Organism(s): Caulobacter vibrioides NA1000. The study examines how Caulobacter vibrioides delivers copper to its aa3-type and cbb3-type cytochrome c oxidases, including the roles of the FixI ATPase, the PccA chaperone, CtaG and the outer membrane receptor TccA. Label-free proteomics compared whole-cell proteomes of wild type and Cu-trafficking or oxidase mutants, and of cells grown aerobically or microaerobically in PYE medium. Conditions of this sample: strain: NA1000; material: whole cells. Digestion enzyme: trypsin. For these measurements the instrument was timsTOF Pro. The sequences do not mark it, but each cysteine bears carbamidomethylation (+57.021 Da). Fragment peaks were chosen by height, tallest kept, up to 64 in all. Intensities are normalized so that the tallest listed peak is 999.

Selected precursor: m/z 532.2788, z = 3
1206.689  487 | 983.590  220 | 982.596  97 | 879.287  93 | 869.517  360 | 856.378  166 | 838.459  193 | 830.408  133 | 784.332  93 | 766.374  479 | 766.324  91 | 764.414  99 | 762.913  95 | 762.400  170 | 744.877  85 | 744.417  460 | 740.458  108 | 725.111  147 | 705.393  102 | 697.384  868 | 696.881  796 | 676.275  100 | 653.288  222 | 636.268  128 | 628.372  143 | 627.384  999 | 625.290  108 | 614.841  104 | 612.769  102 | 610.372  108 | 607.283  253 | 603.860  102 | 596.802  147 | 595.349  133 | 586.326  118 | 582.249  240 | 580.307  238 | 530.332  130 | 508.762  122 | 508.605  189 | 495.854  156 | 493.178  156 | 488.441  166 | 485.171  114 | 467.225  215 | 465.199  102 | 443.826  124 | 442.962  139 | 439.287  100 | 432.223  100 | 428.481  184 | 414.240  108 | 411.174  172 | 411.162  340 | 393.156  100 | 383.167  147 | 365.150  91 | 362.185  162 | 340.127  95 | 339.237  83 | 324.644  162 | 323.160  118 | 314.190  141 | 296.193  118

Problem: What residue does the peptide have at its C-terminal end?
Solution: Lysine, K.

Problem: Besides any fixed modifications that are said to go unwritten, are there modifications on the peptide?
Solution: Modifications to report: none.

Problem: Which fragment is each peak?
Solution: 530.33 [y5] | 627.38 [y6 +P] | 869.52 [y8 +EL] | 982.60 [y9 +L] | 1206.69 [y11 +SH] | 696.88 [y13^2+ +AD] | 762.40 [y14^2+ +M] | 508.61 [y14^3+] | 414.24 [y4-NH3] | 340.13 [int DSH] | 411.16 [int ADSH] | 467.23 [int SHLE] | 697.38 [y13^2+ isotope]

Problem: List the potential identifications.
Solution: AMADSHLELPVVNAK
Confidence in the match: 99%